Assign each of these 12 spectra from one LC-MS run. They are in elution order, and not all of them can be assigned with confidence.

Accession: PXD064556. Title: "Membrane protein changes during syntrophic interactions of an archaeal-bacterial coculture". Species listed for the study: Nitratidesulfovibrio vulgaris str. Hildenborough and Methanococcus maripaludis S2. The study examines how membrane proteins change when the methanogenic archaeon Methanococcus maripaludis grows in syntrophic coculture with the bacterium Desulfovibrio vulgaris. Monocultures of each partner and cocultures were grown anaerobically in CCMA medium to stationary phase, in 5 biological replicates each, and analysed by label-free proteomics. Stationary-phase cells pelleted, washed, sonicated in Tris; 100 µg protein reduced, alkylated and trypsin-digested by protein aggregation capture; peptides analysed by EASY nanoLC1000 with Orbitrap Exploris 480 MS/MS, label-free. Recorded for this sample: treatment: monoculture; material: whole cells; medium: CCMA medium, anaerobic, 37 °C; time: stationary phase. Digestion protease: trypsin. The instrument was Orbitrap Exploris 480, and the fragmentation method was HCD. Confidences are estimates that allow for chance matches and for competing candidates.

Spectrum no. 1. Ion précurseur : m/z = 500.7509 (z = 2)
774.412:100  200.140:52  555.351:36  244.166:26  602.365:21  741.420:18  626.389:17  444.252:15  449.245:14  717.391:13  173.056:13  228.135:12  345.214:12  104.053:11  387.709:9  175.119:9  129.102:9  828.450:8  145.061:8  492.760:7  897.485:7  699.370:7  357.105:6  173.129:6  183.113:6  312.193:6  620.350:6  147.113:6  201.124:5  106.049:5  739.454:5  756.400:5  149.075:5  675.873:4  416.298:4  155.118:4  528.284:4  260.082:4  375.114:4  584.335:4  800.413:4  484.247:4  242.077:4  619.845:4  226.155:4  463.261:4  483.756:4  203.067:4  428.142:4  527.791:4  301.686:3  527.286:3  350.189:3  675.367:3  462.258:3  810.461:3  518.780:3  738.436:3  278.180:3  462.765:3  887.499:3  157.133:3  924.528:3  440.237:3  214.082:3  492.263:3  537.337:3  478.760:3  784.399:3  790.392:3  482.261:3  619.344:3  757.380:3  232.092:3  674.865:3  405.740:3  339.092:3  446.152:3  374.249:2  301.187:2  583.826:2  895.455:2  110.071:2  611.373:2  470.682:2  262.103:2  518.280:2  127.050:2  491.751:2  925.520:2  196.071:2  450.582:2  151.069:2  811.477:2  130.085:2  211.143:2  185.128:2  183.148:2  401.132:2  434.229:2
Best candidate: N[+0.9840]GSDAPITPK - 99%
Ion assignments: y(5) at 555.35, y(2) at 244.17, y(7) at 741.42, y(6) at 626.39, b(2) at 173.06, y(3) at 345.21, y(1)-H2O at 129.10, y(8) at 828.45, a(2) at 145.06, b(4)-H2O at 357.11, PIT internal at 312.19, y(1) at 147.11, b(4) at 375.11, b(3)-H2O at 242.08, y(2)-H2O at 226.16, b(5)-H2O at 428.14, y(5)²⁺ at 278.18, y(5)-H2O at 537.34, a(3) at 232.09, b(5) at 446.15, precursor-H2O²⁺ at 491.75, y(1)-NH3 at 130.09, y(9)-H2O²⁺ at 434.23

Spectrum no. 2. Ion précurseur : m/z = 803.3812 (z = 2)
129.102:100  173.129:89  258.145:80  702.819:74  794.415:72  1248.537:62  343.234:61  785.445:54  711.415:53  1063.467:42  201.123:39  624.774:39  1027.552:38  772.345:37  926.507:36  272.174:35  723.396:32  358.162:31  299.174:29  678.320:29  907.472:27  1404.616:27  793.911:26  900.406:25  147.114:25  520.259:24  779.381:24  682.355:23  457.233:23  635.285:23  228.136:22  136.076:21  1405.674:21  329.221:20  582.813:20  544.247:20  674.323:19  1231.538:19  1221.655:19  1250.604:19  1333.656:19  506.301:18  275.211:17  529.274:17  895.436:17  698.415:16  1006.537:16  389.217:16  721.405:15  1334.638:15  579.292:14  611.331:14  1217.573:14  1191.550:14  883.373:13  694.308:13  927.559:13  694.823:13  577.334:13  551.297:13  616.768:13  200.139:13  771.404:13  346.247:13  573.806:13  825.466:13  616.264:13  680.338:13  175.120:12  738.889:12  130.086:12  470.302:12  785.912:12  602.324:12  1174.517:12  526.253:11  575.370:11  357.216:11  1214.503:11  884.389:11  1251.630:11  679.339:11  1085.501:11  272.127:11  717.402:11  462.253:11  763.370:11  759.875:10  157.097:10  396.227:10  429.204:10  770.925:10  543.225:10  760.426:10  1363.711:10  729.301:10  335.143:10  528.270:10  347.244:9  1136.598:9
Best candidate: SIGVGQYQHDMNQK picked at isotope +1 - 99%
Ion assignments: y(1)-H2O at 129.10, a(2) at 173.13, b(3) at 258.15, y(12)²⁺ at 702.82, y(10) at 1248.54, y(8) at 1063.47, b(2) at 201.12, y(10)²⁺ at 624.77, y(6) at 772.35, y(12) at 1404.62, y(7) at 900.41, y(1) at 147.11, y(4) at 520.26, y(5) at 635.29, Imm-Y at 136.08, a(4) at 329.22, y(10)-NH3 at 1231.54, y(3) at 389.22, y(7)-NH3 at 883.37, y(12)-NH3²⁺ at 694.31, y(10)-NH3²⁺ isotope at 616.77, y(10)-NH3²⁺ at 616.26, y(1)-NH3 at 130.09, y(9)-NH3 at 1174.52, b(4) at 357.22, b(10) at 1085.50, b(5)-H2O at 396.23

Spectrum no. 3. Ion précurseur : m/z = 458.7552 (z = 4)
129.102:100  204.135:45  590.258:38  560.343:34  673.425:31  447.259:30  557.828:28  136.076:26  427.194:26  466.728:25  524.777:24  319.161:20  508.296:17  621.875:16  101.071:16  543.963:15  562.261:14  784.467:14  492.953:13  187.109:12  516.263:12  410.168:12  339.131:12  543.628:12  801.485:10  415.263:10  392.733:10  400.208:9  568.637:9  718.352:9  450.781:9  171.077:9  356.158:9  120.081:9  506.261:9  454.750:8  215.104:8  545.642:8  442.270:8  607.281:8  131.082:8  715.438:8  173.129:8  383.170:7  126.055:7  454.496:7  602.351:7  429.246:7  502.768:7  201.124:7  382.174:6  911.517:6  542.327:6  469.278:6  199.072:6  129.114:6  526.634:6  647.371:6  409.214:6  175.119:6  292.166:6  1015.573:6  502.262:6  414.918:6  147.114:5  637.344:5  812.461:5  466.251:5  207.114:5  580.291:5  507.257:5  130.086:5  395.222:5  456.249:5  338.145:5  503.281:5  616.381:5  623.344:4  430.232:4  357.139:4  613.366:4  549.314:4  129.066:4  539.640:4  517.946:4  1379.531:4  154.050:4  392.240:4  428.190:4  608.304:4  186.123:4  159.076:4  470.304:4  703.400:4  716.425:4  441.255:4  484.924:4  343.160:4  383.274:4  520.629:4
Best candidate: QSGT[-18.0106]AYKVDVQLLKDGK - 80%; or QS[-18.0106]GTAYKVDVQLLKDGK - 5%
The fragments leave the site open.
Ion assignments for the first candidate: y(1)-H2O at 129.10, y(2) at 204.14, b(6) at 590.26, y(5) at 560.34, y(6) at 673.43, y(4) at 447.26, y(10)²⁺ at 557.83, Imm-Y at 136.08, b(5) at 427.19, b(9)²⁺ at 466.73, y(3) at 319.16, y(9)²⁺ at 508.30, y(11)²⁺ at 621.88, a(1) at 101.07, b(15)³⁺ isotope at 543.96, a(6) at 562.26, y(13)³⁺ at 492.95, y(2)-NH3 at 187.11, b(10)²⁺ at 516.26, b(5)-NH3 at 410.17, b(4)-NH3 at 339.13, b(15)³⁺ at 543.63, y(7) at 801.49, y(7)-NH3²⁺ at 392.73, b(8)-H2O²⁺ at 400.21, b(7) at 718.35, y(8)²⁺ at 450.78, b(4) at 356.16, YKVD internal at 506.26, precursor-NH3⁴⁺ isotope at 454.75, VD internal at 215.10, y(8)-NH3²⁺ at 442.27, precursor-NH3⁴⁺ at 454.50, y(4)-H2O at 429.25, y(5)-H2O at 542.33, y(12)³⁺ at 469.28, b(2)-NH3 at 199.07, b(8)²⁺ at 409.21, YK internal at 292.17, y(9) at 1015.57, y(11)³⁺ at 414.92, y(1) at 147.11, b(11)²⁺ at 580.29, b(10)-H2O²⁺ at 507.26, y(1)-NH3 at 130.09, DVQL internal at 456.25, b(4)-H2O at 338.15, y(4)-NH3 at 430.23, y(11)-NH3²⁺ at 613.37, y(10)-NH3²⁺ at 549.31, y(15)³⁺ at 539.64, y(7)-H2O²⁺ at 392.24, y(2)-H2O at 186.12, DVQ internal at 343.16, y(14)³⁺ at 520.63

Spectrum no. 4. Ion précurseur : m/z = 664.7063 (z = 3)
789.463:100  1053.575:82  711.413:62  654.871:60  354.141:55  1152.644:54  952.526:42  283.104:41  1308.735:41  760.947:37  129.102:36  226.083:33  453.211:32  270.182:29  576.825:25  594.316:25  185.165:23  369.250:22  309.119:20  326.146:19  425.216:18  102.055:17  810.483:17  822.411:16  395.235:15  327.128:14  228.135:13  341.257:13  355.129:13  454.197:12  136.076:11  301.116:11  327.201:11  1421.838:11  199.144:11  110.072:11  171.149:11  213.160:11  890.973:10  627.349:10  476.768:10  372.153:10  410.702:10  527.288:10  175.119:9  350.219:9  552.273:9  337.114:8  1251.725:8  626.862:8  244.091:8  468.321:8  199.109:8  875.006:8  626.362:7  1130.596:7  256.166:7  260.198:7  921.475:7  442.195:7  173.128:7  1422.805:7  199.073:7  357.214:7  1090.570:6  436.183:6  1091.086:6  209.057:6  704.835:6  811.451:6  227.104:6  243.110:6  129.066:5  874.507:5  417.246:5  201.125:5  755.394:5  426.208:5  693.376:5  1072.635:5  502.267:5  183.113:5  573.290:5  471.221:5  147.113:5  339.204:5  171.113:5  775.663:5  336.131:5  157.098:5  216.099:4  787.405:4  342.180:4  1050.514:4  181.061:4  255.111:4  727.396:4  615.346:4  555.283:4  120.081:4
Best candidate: ENGAVVIGVVTYPFKIER picked at isotope +1 - 99%
Ion assignments: y(6) at 789.46, y(8) at 1053.58, y(12)²⁺ at 711.41, y(11)²⁺ at 654.87, b(4)-H2O at 354.14, y(9) at 1152.64, y(7) at 952.53, b(3)-H2O at 283.10, y(11) at 1308.74, y(13)²⁺ at 760.95, GV-CO internal at 129.10, b(2)-H2O at 226.08, b(5)-H2O at 453.21, AVV internal at 270.18, y(9)²⁺ at 576.83, VI-CO internal at 185.17, VVIG internal at 369.25, a(1) at 102.06, y(14)²⁺ at 810.48, y(6)²⁺ at 395.24, GAV internal at 228.14, b(4)-NH3 at 355.13, b(5)-NH3 at 454.20, Imm-Y at 136.08, b(3) at 301.12, GAVV internal at 327.20, VV internal at 199.14, VV-CO internal at 171.15, VI internal at 213.16, y(7)²⁺ at 476.77, b(4) at 372.15, y(8)²⁺ at 527.29, y(1) at 175.12, y(10)²⁺ isotope at 626.86, b(2) at 244.09, y(16)²⁺ isotope at 875.01, y(10)²⁺ at 626.36, GVV internal at 256.17, VT-CO internal at 173.13, GVVT internal at 357.21, NGA internal at 243.11, GA internal at 129.07, y(16)²⁺ at 874.51, y(3) at 417.25, VT internal at 201.13, VT-H2O internal at 183.11, b(5) at 471.22, AV internal at 171.11, GV internal at 157.10, a(2) at 216.10, NGAV internal at 342.18, Imm-F at 120.08

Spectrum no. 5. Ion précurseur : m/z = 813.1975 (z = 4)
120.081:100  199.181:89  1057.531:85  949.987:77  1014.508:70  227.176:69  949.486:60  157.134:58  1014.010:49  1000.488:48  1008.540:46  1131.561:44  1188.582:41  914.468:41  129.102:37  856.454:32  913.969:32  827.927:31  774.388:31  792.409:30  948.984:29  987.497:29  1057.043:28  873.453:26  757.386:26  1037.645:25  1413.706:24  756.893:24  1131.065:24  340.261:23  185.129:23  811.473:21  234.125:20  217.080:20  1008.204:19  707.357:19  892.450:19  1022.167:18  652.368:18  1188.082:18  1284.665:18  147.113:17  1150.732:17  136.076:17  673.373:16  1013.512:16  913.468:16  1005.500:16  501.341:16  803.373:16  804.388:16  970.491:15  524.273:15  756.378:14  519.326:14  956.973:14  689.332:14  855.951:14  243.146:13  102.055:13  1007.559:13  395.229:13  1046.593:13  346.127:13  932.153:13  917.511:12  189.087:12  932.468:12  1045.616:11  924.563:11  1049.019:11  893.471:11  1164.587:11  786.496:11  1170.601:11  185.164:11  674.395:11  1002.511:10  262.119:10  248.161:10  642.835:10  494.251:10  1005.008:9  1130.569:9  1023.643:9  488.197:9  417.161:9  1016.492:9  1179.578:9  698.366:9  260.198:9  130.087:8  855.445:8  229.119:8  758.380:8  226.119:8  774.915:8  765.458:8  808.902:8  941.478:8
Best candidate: IIIVQNKIDLVSEEAAVENYNQIKEFTK picked at isotope +1 - 99%
Ion assignments: Imm-F at 120.08, a(2) at 199.18, b(2) at 227.18, y(17)²⁺ at 1000.49, y(26)³⁺ isotope at 1008.54, y(1)-H2O at 129.10, y(14)²⁺ at 827.93, y(13)²⁺ at 792.41, b(9) at 1037.65, y(11) at 1413.71, y(12)²⁺ at 756.89, b(3) at 340.26, y(26)³⁺ at 1008.20, y(11)²⁺ at 707.36, y(15)²⁺ at 892.45, y(5) at 652.37, y(10) at 1284.67, y(1) at 147.11, b(10) at 1150.73, Imm-Y at 136.08, y(4) at 524.27, b(9)²⁺ at 519.33, y(16)²⁺ at 956.97, Imm-E at 102.06, y(8) at 1007.56, y(3) at 395.23, SEE internal at 346.13, y(2) at 248.16, y(10)²⁺ at 642.84, SEEA internal at 417.16, y(1)-NH3 at 130.09, y(6) at 765.46

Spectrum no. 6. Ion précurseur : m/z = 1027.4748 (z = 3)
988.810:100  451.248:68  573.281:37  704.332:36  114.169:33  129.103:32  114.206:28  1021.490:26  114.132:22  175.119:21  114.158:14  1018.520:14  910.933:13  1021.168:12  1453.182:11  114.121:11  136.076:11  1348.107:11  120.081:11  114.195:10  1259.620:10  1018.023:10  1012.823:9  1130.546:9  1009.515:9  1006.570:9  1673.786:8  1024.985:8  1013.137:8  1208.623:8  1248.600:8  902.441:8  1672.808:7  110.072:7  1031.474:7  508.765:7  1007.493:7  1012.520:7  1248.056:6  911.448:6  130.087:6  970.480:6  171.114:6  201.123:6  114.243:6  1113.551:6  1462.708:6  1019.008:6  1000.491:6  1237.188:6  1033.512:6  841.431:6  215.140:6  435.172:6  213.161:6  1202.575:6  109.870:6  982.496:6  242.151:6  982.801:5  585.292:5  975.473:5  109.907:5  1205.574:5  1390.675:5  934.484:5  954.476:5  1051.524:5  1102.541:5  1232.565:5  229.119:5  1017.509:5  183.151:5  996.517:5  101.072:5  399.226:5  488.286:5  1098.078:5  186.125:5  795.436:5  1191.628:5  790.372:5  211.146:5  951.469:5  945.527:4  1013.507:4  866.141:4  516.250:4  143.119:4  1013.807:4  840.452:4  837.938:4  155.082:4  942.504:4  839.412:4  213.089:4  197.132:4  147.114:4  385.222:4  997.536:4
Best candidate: DLRAESMVEVEIQGDFDEDQRELAER picked at isotope +1 - 90%
Ion assignments: y(25)³⁺ at 988.81, y(7)²⁺ at 451.25, y(9)²⁺ at 573.28, y(11)²⁺ at 704.33, precursor-NH3³⁺ at 1021.49, y(1) at 175.12, y(15)²⁺ at 910.93, b(25)²⁺ at 1453.18, y(23)²⁺ at 1348.11, Imm-F at 120.08, b(10) at 1130.55, y(17)²⁺ at 1024.99, b(8) at 902.44, b(15) at 1672.81, b(9) at 1031.47, y(8)²⁺ at 508.77, y(21)²⁺ at 1248.06, a(2) at 201.12, b(5) at 585.29, b(2) at 229.12, Imm-Q at 101.07, y(4) at 488.29, b(9)²⁺ at 516.25, b(3) at 385.22

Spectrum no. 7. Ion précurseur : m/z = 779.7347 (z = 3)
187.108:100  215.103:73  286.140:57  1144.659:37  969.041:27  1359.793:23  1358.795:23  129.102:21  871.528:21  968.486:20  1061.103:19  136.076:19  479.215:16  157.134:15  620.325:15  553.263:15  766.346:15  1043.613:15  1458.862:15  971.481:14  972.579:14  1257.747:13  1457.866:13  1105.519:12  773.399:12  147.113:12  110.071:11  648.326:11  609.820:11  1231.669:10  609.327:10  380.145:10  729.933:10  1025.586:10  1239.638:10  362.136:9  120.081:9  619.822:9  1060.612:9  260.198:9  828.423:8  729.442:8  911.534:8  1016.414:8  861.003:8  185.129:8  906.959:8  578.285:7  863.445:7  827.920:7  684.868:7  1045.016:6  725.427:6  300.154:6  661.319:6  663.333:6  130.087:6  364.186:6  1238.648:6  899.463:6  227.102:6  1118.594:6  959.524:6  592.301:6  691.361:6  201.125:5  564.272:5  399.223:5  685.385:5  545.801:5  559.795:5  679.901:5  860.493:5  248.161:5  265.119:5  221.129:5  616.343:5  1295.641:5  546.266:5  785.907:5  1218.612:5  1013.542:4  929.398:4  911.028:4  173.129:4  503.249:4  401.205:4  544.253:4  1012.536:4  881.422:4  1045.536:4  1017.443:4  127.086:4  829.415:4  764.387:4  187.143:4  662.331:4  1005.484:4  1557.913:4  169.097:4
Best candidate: KIRDEFESILHSDLEEFTK picked at isotope +1 - 99%
Ion assignments: y(1)-H2O at 129.10, y(9)²⁺ at 553.26, b(16)²⁺ at 971.48, y(9) at 1105.52, precursor-H2O³⁺ at 773.40, y(1) at 147.11, Imm-H at 110.07, b(10) at 1231.67, Imm-F at 120.08, b(15)²⁺ at 906.96, b(11)²⁺ at 684.87, b(17)²⁺ at 1045.02, y(1)-NH3 at 130.09, b(9) at 1118.59, b(9)²⁺ at 559.80, y(2) at 248.16, b(10)²⁺ at 616.34, b(13)²⁺ at 785.91, y(10) at 1218.61, b(8)²⁺ at 503.25, y(9)-H2O²⁺ at 544.25, y(7) at 881.42

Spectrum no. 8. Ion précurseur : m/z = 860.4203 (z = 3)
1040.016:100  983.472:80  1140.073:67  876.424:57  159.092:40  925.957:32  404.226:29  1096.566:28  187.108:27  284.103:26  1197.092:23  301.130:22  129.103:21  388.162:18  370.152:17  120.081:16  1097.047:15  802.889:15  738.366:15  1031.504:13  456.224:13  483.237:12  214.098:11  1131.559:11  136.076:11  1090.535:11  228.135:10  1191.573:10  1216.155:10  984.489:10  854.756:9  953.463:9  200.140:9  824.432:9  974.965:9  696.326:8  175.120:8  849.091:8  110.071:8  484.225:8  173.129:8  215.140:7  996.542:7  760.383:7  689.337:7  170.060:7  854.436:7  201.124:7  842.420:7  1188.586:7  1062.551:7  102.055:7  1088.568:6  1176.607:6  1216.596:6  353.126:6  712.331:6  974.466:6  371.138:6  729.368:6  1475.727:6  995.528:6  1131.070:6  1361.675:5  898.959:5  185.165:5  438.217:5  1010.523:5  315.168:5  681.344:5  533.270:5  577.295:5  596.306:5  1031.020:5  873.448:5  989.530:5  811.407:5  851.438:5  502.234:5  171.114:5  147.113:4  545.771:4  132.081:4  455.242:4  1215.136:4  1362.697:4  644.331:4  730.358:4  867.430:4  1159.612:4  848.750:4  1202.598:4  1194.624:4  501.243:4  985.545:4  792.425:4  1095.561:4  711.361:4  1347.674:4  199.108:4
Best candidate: WNSIIDVFENGLTHEKYETQR - 75%; or something unlisted - 25%
Ion assignments: y(17)²⁺ at 1040.02, y(16)²⁺ at 983.47, y(19)²⁺ at 1140.07, y(14)²⁺ at 876.42, Imm-W at 159.09, y(15)²⁺ at 925.96, y(3) at 404.23, y(18)²⁺ at 1096.57, b(2)-NH3 at 284.10, y(20)²⁺ at 1197.09, b(2) at 301.13, b(3) at 388.16, b(3)-H2O at 370.15, Imm-F at 120.08, y(13)²⁺ at 802.89, y(12)²⁺ at 738.37, y(17)-NH3²⁺ at 1031.50, b(4)-H2O at 483.24, y(19)-NH3²⁺ at 1131.56, Imm-Y at 136.08, y(8) at 1090.54, y(9) at 1191.57, precursor-NH3³⁺ at 854.76, y(7) at 953.46, y(6) at 824.43, y(16)-NH3²⁺ at 974.97, y(5) at 696.33, y(1) at 175.12, Imm-H at 110.07, b(4)-NH3 at 484.23, SI-CO internal at 173.13, LT internal at 215.14, y(19)³⁺ at 760.38, SI internal at 201.12, y(20)-NH3²⁺ at 1188.59, Imm-E at 102.06, b(6)-NH3 at 712.33, y(16)-H2O²⁺ at 974.47, b(3)-NH3 at 371.14, b(6) at 729.37, y(12) at 1475.73, y(19)-H2O²⁺ at 1131.07, y(11) at 1361.68, NSI internal at 315.17, y(11)²⁺ at 681.34, y(4) at 533.27, y(17)-H2O²⁺ at 1031.02, b(7)-NH3 at 811.41, GL internal at 171.11, y(8)²⁺ at 545.77, y(14)-H2O²⁺ at 867.43, b(4) at 501.24

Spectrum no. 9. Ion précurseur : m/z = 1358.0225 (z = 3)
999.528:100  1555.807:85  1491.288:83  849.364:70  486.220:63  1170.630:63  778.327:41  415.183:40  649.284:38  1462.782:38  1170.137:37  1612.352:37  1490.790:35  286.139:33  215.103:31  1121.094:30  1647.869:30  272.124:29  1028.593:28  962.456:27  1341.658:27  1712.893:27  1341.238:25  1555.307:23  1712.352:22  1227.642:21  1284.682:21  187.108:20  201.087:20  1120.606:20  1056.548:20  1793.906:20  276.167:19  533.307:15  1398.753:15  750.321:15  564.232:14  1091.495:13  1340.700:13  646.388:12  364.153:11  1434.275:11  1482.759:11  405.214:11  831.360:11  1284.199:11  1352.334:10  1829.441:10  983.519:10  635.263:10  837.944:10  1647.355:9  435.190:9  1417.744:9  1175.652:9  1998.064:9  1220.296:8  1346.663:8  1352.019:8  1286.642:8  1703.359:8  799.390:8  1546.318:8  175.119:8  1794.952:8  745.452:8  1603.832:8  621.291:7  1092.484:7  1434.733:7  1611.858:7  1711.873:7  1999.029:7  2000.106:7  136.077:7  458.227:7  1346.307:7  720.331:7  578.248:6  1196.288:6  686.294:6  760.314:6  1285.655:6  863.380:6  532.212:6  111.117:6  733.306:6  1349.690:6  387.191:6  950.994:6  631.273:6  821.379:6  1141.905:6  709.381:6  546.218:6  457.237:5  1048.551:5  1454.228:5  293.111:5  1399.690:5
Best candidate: unassigned

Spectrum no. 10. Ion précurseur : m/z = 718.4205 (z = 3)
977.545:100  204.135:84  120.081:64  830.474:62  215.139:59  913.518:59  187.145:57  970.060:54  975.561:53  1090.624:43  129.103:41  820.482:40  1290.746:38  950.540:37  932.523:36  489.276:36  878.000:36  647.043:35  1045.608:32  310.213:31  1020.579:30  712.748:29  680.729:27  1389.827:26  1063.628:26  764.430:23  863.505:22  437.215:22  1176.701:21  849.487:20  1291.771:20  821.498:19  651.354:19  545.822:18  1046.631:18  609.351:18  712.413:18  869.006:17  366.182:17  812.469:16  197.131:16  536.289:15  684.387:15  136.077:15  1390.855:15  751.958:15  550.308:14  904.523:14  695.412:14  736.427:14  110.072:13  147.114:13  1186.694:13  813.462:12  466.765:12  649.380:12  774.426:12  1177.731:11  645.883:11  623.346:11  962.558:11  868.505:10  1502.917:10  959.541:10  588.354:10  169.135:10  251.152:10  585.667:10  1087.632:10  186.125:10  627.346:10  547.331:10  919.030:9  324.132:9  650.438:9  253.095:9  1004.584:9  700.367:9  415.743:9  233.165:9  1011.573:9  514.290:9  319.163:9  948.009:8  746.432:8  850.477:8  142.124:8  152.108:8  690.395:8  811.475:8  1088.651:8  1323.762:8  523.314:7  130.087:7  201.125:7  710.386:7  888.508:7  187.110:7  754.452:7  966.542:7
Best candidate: LTIADHLVSLLFIERLN[+0.9840]GK - 99%
Ion assignments: y(8) at 977.55, y(2) at 204.14, Imm-F at 120.08, y(7) at 830.47, b(2) at 215.14, y(16)²⁺ at 913.52, a(2) at 187.15, y(17)²⁺ at 970.06, b(17)²⁺ at 975.56, y(9) at 1090.62, y(1)-H2O at 129.10, y(14)²⁺ at 820.48, y(11) at 1290.75, b(9) at 950.54, b(9)-H2O at 932.52, y(8)²⁺ at 489.28, y(15)²⁺ at 878.00, y(17)³⁺ at 647.04, b(10)-H2O at 1045.61, b(3)-H2O at 310.21, y(18)²⁺ at 1020.58, precursor-NH3³⁺ at 712.75, y(18)³⁺ at 680.73, y(12) at 1389.83, b(10) at 1063.63, b(7) at 764.43, b(8) at 863.51, IADH internal at 437.22, b(11) at 1176.70, b(6) at 651.35, y(9)²⁺ at 545.82, y(16)³⁺ at 609.35, precursor-H2O³⁺ at 712.41, y(15)-H2O²⁺ at 869.01, DHL internal at 366.18, y(7)-H2O at 812.47, b(2)-H2O at 197.13, y(13)²⁺ at 751.96, y(16)-H2O²⁺ at 904.52, y(12)²⁺ at 695.41, Imm-H at 110.07, y(1) at 147.11, y(10)-NH3 at 1186.69, y(7)-NH3 at 813.46, b(9)-H2O²⁺ at 466.77, y(11)²⁺ at 645.88, y(13) at 1502.92, y(8)-H2O at 959.54, y(5) at 588.35, HL internal at 251.15, y(2)-H2O at 186.13, ADH internal at 324.13, DH internal at 253.10, y(6)-NH3 at 700.37, y(7)²⁺ at 415.74, y(18)-H2O²⁺ at 1011.57, b(5) at 514.29, y(3) at 319.16, b(7)-H2O at 746.43, y(14)-H2O²⁺ at 811.48, b(12) at 1323.76, b(10)-H2O²⁺ at 523.31, y(1)-NH3 at 130.09, SL internal at 201.13, y(2)-NH3 at 187.11, b(17)-H2O²⁺ at 966.54

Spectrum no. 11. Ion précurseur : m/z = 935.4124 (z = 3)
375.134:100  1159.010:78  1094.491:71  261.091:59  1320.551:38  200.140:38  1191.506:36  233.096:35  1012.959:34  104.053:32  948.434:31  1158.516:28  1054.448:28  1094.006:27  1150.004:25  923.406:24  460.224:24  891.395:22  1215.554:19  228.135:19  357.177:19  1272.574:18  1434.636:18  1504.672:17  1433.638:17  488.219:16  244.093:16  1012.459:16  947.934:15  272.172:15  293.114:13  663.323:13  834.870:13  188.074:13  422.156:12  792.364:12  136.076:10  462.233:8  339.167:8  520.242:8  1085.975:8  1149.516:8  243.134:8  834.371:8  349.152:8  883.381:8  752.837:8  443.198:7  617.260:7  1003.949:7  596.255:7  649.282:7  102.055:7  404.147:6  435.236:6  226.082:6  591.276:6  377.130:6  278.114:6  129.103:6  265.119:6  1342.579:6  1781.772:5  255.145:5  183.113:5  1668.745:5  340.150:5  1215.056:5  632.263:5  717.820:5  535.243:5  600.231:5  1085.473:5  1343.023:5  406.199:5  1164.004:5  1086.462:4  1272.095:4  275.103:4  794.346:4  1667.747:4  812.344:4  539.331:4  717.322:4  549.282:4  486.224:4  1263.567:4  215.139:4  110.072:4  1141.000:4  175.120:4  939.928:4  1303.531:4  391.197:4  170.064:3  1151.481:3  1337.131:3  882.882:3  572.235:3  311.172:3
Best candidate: MENIEYEINYAIEHMMENNYPR picked at isotope +1 - 99%
Ion assignments: b(3) at 375.13, y(18)²⁺ isotope at 1159.01, b(2) at 261.09, y(10) at 1320.55, NI-CO internal at 200.14, y(9) at 1191.51, a(2) at 233.10, y(16)²⁺ isotope at 1012.96, Imm-M at 104.05, y(15)²⁺ isotope at 948.43, y(18)²⁺ at 1158.52, y(8) at 1054.45, y(18)-NH3²⁺ at 1150.00, y(7) at 923.41, a(4) at 460.22, y(14)²⁺ at 891.40, y(19)²⁺ isotope at 1215.55, NI internal at 228.14, ENI internal at 357.18, y(11) isotope at 1434.64, y(12) at 1504.67, y(11) at 1433.64, b(4) at 488.22, EN internal at 244.09, y(16)²⁺ at 1012.46, y(15)²⁺ at 947.93, y(2) at 272.17, EY internal at 293.11, y(5) at 663.32, y(13)²⁺ isotope at 834.87, EYE internal at 422.16, y(6) at 792.36, Imm-Y at 136.08, INYA internal at 462.23, ENI-H2O internal at 339.17, NIEY internal at 520.24, y(17)-NH3²⁺ isotope at 1085.98, y(18)-H2O²⁺ at 1149.52, IE internal at 243.13, y(13)²⁺ at 834.37, NYA internal at 349.15, y(14)-NH3²⁺ isotope at 883.38, y(12)²⁺ at 752.84, b(5) at 617.26, y(16)-NH3²⁺ at 1003.95, y(9)²⁺ at 596.26, Imm-E at 102.06, EYE-H2O internal at 404.15, y(3) at 435.24, EN-H2O internal at 226.08, NY internal at 278.11, EY-CO internal at 265.12, y(14) at 1781.77, y(2)-NH3 at 255.15, y(13) isotope at 1668.75, y(19)²⁺ at 1215.06, y(11)²⁺ isotope at 717.82, IEYE internal at 535.24, b(5)-NH3 at 600.23, y(17)-NH3²⁺ at 1085.47, IEY internal at 406.20, EY-H2O internal at 275.10, y(13) at 1667.75, y(11)²⁺ at 717.32, y(4) at 549.28, ENIE internal at 486.22, y(20)-NH3²⁺ at 1263.57, IE-CO internal at 215.14, Imm-H at 110.07, y(1) at 175.12, y(10)-NH3 at 1303.53, INY internal at 391.20, y(14)-NH3²⁺ at 882.88

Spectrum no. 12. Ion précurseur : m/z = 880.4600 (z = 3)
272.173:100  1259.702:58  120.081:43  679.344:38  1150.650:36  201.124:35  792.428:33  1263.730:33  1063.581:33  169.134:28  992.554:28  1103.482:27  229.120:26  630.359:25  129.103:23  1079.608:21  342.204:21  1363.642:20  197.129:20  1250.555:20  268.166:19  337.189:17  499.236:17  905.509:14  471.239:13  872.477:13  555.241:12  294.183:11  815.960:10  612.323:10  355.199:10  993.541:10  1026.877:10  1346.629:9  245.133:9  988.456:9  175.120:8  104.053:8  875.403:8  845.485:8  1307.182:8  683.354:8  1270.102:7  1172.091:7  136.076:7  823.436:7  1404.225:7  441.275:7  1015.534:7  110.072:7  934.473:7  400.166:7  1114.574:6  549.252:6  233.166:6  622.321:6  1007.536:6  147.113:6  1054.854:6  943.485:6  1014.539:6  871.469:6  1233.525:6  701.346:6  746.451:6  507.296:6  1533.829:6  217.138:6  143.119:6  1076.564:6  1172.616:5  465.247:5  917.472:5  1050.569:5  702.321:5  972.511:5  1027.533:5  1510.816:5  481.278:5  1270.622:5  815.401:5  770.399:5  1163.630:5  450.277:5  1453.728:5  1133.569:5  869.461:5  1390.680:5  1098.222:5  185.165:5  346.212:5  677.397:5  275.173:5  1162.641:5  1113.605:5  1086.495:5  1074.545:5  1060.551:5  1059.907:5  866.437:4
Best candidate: MVGFNP[+15.9949]DNINFIPVASLLGDNVFK picked at isotope +2 - 75%; or M[+15.9949]VGFNPDNINFIPVASLLGDNVFK picked at isotope +2 - 20%
The fragments leave the site open.
Ion assignments for the first candidate: y(12) at 1259.70, Imm-F at 120.08, y(6) at 679.34, y(7) at 792.43, y(10) at 1063.58, y(9) at 992.55, y(12)²⁺ at 630.36, y(1)-H2O at 129.10, y(3)²⁺ at 197.13, PVA internal at 268.17, y(8) at 905.51, y(2) at 294.18, PVAS internal at 355.20, Imm-M at 104.05, b(5) at 549.25, y(5) at 622.32, y(1) at 147.11, y(4) at 507.30, y(11) at 1162.64